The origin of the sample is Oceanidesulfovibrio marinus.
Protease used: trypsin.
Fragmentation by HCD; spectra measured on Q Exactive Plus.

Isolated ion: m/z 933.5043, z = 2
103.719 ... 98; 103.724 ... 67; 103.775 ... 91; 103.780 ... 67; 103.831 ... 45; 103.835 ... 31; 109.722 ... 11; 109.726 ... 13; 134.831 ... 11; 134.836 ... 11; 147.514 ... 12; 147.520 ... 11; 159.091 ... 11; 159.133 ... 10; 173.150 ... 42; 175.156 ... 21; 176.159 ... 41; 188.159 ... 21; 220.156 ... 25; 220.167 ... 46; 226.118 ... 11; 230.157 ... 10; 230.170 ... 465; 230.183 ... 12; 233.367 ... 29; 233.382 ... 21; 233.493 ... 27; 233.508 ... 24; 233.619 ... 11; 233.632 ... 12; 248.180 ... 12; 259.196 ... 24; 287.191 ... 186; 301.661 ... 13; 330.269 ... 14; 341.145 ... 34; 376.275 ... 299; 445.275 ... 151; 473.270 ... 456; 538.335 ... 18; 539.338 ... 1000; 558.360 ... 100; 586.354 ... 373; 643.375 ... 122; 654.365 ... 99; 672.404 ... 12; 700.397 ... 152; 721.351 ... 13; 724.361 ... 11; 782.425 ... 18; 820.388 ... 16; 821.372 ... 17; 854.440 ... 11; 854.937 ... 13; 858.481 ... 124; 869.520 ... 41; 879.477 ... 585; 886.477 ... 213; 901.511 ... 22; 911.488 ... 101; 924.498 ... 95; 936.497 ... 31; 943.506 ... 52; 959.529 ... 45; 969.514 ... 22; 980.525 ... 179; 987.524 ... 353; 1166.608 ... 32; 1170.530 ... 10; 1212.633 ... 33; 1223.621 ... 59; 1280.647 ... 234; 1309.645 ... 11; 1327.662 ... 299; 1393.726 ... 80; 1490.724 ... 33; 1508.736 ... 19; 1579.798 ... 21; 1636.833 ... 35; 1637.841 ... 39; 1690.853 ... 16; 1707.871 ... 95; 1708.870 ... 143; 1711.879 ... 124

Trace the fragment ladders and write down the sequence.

The precursor m/z of 933.5043 at charge 2+ translates to a neutral mass of 1864.994 Da.

y-ion series, C-terminus onward, starting at 19.018 (water plus a proton):
y1 376.275: +357.257 = K(+229.16)
y2 539.338: +163.063 = Y
y3 654.365: +115.027 = D
y4 782.425: +128.060 = Q
y5 879.477: +97.052 = P
y6 980.525: +101.048 = T
y7 1166.608: +186.083 = W
y8 1223.621: +57.013 = G
y9 1280.647: +57.026 = G
y10 1393.726: +113.079 = L/I
y11 1579.798: +186.072 = W
Subtract the last y ion from the whole peptide (MH+): 286.20 = G with the terminal +229.16

For the b series, read from the N-terminus and start from a proton (1.007):
b1 287.191: +286.184 = G with the terminal +229.16
b2 473.270: +186.079 = W
b3 586.354: +113.084 = L/I
b4 643.375: +57.021 = G
b5 700.397: +57.022 = G
b6 886.477: +186.080 = W
b7 987.524: +101.047 = T
b9 1212.633: +225.109 = a gap that could be P + Q
b10 1327.662: +115.029 = D
b11 1490.724: +163.062 = Y
Delta (MH+ - H2O - last b): 357.27 = K(+229.16)

The assignment is [TMT6plex]-GWIGGWTPQDYK[TMT6plex], and calculation gives its mass as 1864.988 Da. The steps do not tell L from I, so the letters chosen there are not shown by the ladders.

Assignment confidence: almost certain
Peak assignments: immonium W = 159.091, internal PQ = 226.118, tag ion = 230.170, a1+ = 259.196, b1+ = 287.191, internal PQD = 341.145, y1+ = 376.275, a2+ = 445.275, b2+ = 473.270, y2+ = 539.338, a3+ = 558.360, b3+ = 586.354, b4+ = 643.375, y3+ = 654.365, a5+ = 672.404, b5+ = 700.397, y4+ = 782.425, a6+ = 858.481, y5+ = 879.477, b6+ = 886.477, precursor-H2O++ = 924.498, a7+ = 959.529, b7-H2O+ = 969.514, y6+ = 980.525, b7+ = 987.524, y7+ = 1166.608, b9+ = 1212.633, y8+ = 1223.621, y9+ = 1280.647, b10-H2O+ = 1309.645, b10+ = 1327.662, y10+ = 1393.726, b11+ = 1490.724, y11+ = 1579.798